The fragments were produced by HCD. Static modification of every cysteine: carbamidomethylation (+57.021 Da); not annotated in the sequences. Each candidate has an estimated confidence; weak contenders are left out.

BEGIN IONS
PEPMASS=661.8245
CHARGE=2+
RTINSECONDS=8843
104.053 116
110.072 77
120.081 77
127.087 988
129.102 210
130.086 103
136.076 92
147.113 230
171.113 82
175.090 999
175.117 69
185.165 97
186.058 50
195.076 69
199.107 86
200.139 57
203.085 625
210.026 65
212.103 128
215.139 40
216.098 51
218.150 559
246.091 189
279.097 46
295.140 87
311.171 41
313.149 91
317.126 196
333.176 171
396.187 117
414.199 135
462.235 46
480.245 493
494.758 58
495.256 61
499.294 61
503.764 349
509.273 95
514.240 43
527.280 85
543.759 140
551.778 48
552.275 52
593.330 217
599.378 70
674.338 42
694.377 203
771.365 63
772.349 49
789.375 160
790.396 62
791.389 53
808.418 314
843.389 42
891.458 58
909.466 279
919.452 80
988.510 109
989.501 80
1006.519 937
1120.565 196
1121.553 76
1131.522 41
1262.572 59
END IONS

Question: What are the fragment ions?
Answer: 104.053 -> immonium M, 120.081 -> immonium F, 129.102 -> y1-H2O, 130.086 -> y1-NH3, 147.113 -> y1, 171.113 -> int PT-CO, 175.090 -> a2, 199.107 -> int PT, 200.139 -> y2-H2O, 203.085 -> b2, 212.103 -> int NP, 215.139 -> int TI, 216.098 -> int TN, 218.150 -> y2, 246.091 -> int MN, 295.140 -> int NPT-H2O, 313.149 -> int NPT, 317.126 -> b3, 333.176 -> y3, 414.199 -> int PTNT, 462.235 -> y4-H2O, 480.245 -> y4, 494.758 -> y9-H2O²⁺, 495.256 -> y9-H2O²⁺ M+1, 503.764 -> y9²⁺, 527.280 -> int PTNTI, 551.778 -> y10-H2O²⁺, 552.275 -> y10-NH3²⁺, 593.330 -> y5, 694.377 -> y6, 791.389 -> y7-NH3, 808.418 -> y7, 891.458 -> y8-H2O, 909.466 -> y8, 988.510 -> y9-H2O, 989.501 -> y9-NH3, 1006.519 -> y9, 1120.565 -> y10

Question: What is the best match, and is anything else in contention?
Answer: AMNPTNTIFDAK
Probability: 99%
Close rivals: none

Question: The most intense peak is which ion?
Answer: The m/z 175.090 peak is a2, meaning the first 2 residues (AM), charge 1+, minus CO.

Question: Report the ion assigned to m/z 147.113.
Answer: m/z 147.113: y1, the last residue (K), charge 1+.

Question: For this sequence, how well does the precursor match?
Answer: Error in ppm: +0.6 (calculated m/z 661.8241).

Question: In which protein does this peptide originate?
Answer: Heat shock-related 70 kDa protein 2 (HSPA2, P54652), residues 61 to 72.